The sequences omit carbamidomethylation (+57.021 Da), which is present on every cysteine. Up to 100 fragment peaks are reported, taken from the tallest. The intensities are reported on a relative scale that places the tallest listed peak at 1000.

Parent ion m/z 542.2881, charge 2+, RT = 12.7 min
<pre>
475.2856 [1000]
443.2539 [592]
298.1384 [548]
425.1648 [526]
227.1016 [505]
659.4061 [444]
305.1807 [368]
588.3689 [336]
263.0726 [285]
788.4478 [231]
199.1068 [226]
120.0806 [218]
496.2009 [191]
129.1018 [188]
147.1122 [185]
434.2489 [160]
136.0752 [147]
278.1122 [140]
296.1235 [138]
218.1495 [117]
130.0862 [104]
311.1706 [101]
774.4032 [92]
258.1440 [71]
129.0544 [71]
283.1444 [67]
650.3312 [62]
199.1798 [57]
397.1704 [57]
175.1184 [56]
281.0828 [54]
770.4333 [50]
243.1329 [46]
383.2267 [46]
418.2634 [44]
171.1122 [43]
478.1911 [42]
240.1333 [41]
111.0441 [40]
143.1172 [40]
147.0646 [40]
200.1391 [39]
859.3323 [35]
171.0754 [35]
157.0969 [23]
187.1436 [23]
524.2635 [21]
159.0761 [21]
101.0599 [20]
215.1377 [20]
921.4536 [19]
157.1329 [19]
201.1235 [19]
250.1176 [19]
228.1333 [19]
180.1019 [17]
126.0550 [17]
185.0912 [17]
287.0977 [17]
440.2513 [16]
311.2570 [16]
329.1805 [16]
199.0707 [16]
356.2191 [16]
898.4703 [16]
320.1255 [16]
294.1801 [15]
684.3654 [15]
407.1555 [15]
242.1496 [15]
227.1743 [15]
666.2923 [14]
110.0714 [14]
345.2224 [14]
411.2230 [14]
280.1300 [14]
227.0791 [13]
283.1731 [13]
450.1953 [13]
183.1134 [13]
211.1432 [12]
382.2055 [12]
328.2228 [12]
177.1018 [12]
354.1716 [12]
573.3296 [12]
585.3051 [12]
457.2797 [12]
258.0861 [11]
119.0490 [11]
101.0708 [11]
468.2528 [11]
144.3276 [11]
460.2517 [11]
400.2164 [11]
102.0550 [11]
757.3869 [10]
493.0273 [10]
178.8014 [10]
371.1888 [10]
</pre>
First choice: [Gln->pyro-Glu]-QSPEAIGISAK
Estimated confidence: 99%
Modifications: cyclisation to pyroglutamate on the N-terminus
Monoisotopic mass: 1082.5608 Da
Matched intensity: 77%
Protein: Talin-A (talA, P0CE95)
Location: 1670-1680
Protein's organism: Dictyostelium discoideum
Fragment ions: 147.1122 -> y_1 | 218.1495 -> y_2 | 305.1807 -> y_3 | 418.2634 -> y_4 | 475.2856 -> y_5 | 588.3689 -> y_6 | 659.4061 -> y_7 | 788.4478 -> y_8 | 443.2539 -> y_9++ | 199.0707 -> b_2 | 296.1235 -> b_3 | 425.1648 -> b_4 | 496.2009 -> b_5 | 129.1018 -> y_1-H2O | 130.0862 -> y_1-NH3 | 200.1391 -> y_2-H2O | 201.1235 -> y_2-NH3 | 457.2797 -> y_5-H2O | 770.4333 -> y_8-H2O | 434.2489 -> y_9-H2O++ | 278.1122 -> b_3-H2O | 407.1555 -> b_4-H2O | 478.1911 -> b_5-H2O | 171.0754 -> a_2 | 397.1704 -> a_4 | 143.1172 -> internal IG-CO | 157.0969 -> internal SP-CO | 159.0761 -> internal SA | 171.1122 -> internal IG | 185.0912 -> internal SP | 199.1068 -> internal PE-CO | 227.1016 -> internal PE | 240.1333 -> internal GIS-H2O | 242.1496 -> internal AIG | 258.1440 -> internal GIS | 280.1300 -> internal PEA-H2O | 298.1384 -> internal PEA | 329.1805 -> internal GISA | 371.1888 -> internal EAIG | 411.2230 -> internal PEAI | 101.0708 -> imm. Q | 102.0550 -> imm. E

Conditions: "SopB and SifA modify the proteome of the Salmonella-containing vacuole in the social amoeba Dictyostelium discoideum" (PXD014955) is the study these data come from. Organisms in this study: Dictyostelium discoideum and Salmonella enterica subsp. enterica serovar Typhimurium str. 14028S. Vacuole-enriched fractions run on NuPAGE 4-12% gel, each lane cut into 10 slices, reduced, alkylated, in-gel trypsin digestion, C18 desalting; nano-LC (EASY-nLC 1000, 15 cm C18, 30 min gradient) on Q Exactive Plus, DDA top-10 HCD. Digestion protease: trypsin. Fragmented by HCD.